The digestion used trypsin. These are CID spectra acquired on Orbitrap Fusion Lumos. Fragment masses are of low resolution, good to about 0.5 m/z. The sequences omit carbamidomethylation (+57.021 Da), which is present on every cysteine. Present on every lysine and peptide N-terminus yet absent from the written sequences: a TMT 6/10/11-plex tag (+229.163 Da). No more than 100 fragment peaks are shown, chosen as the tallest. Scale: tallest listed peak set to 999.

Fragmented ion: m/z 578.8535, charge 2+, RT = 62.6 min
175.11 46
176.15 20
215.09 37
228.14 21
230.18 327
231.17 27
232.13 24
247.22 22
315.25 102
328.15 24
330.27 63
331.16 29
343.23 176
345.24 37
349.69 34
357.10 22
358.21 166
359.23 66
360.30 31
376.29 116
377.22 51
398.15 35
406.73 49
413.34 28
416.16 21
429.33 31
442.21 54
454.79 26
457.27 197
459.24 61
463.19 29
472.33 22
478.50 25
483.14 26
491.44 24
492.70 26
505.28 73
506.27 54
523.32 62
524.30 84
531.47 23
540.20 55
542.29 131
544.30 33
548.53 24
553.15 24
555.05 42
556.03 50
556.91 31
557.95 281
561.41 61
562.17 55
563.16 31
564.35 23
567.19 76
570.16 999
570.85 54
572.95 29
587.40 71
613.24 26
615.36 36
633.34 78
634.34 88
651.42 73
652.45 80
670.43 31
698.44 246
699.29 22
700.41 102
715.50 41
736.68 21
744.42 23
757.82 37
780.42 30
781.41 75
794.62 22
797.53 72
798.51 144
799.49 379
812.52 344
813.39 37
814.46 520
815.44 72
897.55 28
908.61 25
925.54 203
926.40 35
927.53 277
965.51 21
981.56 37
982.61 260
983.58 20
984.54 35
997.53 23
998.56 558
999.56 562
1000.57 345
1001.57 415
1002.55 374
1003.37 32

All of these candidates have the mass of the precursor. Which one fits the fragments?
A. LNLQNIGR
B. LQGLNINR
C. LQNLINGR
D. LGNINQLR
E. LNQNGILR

A; LNLQNIGR. Ion matches (b and y): 15 for A, 5 for B, 9 for C, 6 for D and 7 for E.

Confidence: 0.99
Peak labels:
175.11	y(1)
215.09	y(2)-NH3
230.18	y(4) 2+
232.13	y(2)
315.25	a(1)
343.23	b(1)
345.24	y(3)
429.33	a(2)
442.21	y(4)-NH3
457.27	b(2)
459.24	y(4)
542.29	a(3)
570.16	parent-H2O 2+
587.40	y(5)
698.44	b(4)
699.29	b(4) iso1
700.41	y(6)
812.52	b(5)
813.39	b(5) iso1
814.46	y(7)
815.44	y(7) iso1
908.61	b(6)-NH3
925.54	b(6)
926.40	b(6) iso1
965.51	b(7)-NH3
982.61	b(7)
983.58	b(7) iso1